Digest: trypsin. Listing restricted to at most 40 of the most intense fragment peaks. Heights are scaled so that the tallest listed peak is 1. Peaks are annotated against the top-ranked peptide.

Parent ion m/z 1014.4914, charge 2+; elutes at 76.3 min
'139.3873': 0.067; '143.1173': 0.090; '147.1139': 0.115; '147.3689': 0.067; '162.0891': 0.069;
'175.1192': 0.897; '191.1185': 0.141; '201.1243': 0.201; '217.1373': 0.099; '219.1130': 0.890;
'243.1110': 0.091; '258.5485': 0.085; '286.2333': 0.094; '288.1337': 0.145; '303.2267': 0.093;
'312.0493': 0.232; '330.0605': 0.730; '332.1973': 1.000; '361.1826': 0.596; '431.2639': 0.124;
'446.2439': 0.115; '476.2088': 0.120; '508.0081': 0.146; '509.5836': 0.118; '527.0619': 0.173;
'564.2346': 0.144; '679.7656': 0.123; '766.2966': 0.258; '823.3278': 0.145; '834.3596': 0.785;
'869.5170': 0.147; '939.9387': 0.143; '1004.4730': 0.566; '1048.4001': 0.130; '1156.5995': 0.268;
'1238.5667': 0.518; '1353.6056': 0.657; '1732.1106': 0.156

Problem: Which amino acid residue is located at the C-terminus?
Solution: Arginine [R].

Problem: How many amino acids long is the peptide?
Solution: Its length is 19 residues.

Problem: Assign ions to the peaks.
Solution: 175.1192: y1, 361.1826: y3, 476.2088: y4, 834.3596: y8, 1004.4730: y10, 1238.5667: y12, 1353.6056: y13, 219.1130: b2, 332.1973: b3, 191.1185: a2

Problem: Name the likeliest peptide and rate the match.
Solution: AFIMVLDSFGIGATEDADR [98%]